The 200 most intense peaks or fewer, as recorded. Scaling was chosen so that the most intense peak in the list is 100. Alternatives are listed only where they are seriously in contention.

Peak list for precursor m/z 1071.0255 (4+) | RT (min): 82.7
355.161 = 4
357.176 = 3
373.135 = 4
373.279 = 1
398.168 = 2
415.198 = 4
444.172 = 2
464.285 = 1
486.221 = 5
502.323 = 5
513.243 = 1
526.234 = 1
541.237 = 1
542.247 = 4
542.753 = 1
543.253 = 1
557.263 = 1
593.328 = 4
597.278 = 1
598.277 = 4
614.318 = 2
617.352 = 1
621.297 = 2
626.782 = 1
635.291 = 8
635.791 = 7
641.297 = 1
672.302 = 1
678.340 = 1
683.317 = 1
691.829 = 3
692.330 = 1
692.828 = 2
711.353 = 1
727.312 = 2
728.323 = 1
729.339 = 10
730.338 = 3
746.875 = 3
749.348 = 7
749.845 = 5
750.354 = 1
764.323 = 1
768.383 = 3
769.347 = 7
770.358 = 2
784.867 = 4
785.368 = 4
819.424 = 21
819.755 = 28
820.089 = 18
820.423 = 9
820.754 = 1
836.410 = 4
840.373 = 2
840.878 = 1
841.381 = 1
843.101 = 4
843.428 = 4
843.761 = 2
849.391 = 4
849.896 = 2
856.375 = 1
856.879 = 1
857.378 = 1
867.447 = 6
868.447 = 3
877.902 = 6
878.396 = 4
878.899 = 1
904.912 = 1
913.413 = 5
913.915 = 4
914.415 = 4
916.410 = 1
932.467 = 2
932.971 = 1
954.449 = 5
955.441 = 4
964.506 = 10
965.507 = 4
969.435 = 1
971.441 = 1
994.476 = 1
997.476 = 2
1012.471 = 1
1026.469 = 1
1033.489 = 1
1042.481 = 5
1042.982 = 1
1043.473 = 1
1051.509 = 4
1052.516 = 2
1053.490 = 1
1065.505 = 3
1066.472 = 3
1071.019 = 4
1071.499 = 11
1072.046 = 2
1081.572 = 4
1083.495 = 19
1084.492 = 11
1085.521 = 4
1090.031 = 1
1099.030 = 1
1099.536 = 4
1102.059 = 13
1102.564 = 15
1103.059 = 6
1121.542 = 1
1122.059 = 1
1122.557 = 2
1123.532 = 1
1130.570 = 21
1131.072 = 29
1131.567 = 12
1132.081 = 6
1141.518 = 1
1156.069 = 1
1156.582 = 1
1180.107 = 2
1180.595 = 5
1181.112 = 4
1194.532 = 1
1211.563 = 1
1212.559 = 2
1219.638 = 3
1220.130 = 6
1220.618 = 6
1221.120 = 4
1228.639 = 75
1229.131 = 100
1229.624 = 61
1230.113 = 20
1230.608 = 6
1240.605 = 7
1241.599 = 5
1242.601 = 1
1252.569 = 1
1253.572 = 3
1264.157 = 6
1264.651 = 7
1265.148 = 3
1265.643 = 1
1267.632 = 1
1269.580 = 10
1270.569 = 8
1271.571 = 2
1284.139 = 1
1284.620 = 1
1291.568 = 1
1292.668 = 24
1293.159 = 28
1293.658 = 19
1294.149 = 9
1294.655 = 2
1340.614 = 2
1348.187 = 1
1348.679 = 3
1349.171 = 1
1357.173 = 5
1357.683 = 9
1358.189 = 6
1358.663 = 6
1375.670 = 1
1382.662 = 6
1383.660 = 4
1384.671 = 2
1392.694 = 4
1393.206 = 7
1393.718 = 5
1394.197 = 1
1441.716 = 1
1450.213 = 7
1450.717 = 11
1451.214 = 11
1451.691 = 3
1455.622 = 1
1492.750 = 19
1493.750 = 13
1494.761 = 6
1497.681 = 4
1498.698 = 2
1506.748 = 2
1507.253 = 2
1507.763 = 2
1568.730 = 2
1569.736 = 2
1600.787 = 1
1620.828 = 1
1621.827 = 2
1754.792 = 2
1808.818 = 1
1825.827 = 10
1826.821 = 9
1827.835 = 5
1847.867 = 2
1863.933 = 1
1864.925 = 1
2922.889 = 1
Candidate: LNEEKDPQEWLDAEGAPVGPLENEKPQGETISYDELIK - 99%
Chemical formula: C188H290N46O68 | Intensity explained: 81% | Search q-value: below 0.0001 | Protein match: Carbohydrate ABC transporter substrate-binding protein, CUT1 family (Pden_4387, A1BAA7) | Protein's organism: Paracoccus denitrificans | Order taken from the database: L1-E3, P7-Q8, P20-E22, N23-E24, P26-Q27, G28-E29, T30-I31, S32-Y33, L36-K38
Matched peaks: [(373.279, "y3"), (502.323, "y4"), (617.352, "y5"), (867.447, "y7"), (1081.572, "y9"), (1267.632, "y11"), (1492.750, "y13"), (746.875, "y13²⁺"), (1620.828, "y14"), (1863.933, "y16"), (932.467, "y16²⁺"), (1102.059, "y19²⁺"), (1130.570, "y20²⁺"), (1180.107, "y21²⁺"), (1228.639, "y22²⁺"), (819.424, "y22³⁺"), (1264.157, "y23²⁺"), (843.101, "y23³⁺"), (1292.668, "y24²⁺"), (1357.173, "y25²⁺"), (1392.694, "y26²⁺"), (1450.213, "y27²⁺"), (1506.748, "y28²⁺"), (357.176, "b3"), (486.221, "b4"), (614.318, "b5"), (729.339, "b6"), (954.449, "b8"), (1083.495, "b9"), (542.247, "b9²⁺"), (1269.580, "b10"), (635.291, "b10²⁺"), (1382.662, "b11"), (691.829, "b11²⁺"), (1497.681, "b12"), (749.348, "b12²⁺"), (1568.730, "b13"), (784.867, "b13²⁺"), (849.391, "b14²⁺"), (1754.792, "b15"), (877.902, "b15²⁺"), (1825.827, "b16"), (913.413, "b16²⁺"), (1122.059, "y20-NH3²⁺"), (1219.638, "y22-H2O²⁺"), (1220.130, "y22-NH3²⁺"), (1284.139, "y24-NH3²⁺"), (1348.187, "y25-H2O²⁺"), (1348.679, "y25-NH3²⁺"), (1441.716, "y27-NH3²⁺"), (597.278, "b5-NH3"), (1065.505, "b9-H2O"), (1066.472, "b9-NH3"), (1252.569, "b10-NH3"), (626.782, "b10-NH3²⁺"), (683.317, "b11-NH3²⁺"), (840.373, "b14-H2O²⁺"), (1808.818, "b16-NH3"), (904.912, "b16-NH3²⁺"), (1071.019, "precursor⁴⁺"), (355.161, "internal-PQE"), (373.135, "internal-NEE"), (415.198, "internal-WLD"), (464.285, "internal-PVGPL"), (541.237, "internal-PQEW"), (593.328, "internal-PVGPLE"), (769.347, "internal-PQEWLD"), (542.753, "b9²⁺ iso1"), (543.253, "b9²⁺ iso2"), (635.791, "b10²⁺ iso1"), (692.330, "b11²⁺ iso1"), (692.828, "b11²⁺ iso2"), (730.338, "b6 iso1"), (749.845, "b12²⁺ iso1"), (785.368, "b13²⁺ iso1"), (819.755, "y22³⁺ iso1"), (820.089, "y22³⁺ iso2"), (820.423, "y22³⁺ iso3"), (840.878, "b14-H2O²⁺ iso1"), (841.381, "b14-H2O²⁺ iso2"), (849.896, "b14²⁺ iso1"), (868.447, "y7 iso1"), (878.396, "b15²⁺ iso1"), (878.899, "b15²⁺ iso2"), (913.915, "b16²⁺ iso1"), (914.415, "b16²⁺ iso2"), (932.971, "y16²⁺ iso1"), (1084.492, "b9 iso1"), (1102.564, "y19²⁺ iso1"), (1103.059, "y19²⁺ iso2"), (1122.557, "y20-NH3²⁺ iso1"), (1131.072, "y20²⁺ iso1"), (1131.567, "y20²⁺ iso2"), (1229.131, "y22²⁺ iso1"), (1229.624, "y22²⁺ iso2"), (1264.651, "y23²⁺ iso1"), (1265.148, "y23²⁺ iso2"), (1265.643, "y23²⁺ iso3"), (1293.159, "y24²⁺ iso1"), (1293.658, "y24²⁺ iso2"), (1294.149, "y24²⁺ iso3"), (1349.171, "y25-NH3²⁺ iso1"), (1357.683, "y25²⁺ iso1"), (1358.189, "y25²⁺ iso2"), (1383.660, "b11 iso1"), (1384.671, "b11 iso2"), (1393.206, "y26²⁺ iso1"), (1393.718, "y26²⁺ iso2"), (1450.717, "y27²⁺ iso1"), (1451.214, "y27²⁺ iso2"), (1493.750, "y13 iso1"), (1494.761, "y13 iso2"), (1507.253, "y28²⁺ iso1"), (1507.763, "y28²⁺ iso2"), (1569.736, "b13 iso1"), (1621.827, "y14 iso1"), (1826.821, "b16 iso1"), (1827.835, "b16 iso2"), (1864.925, "y16 iso1")]

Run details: Source species: Paracoccus denitrificans SD1. The sample: material: cells. Proteolysis was carried out with trypsin. The instrument was Orbitrap Exploris 480, and the fragmentation method was HCD.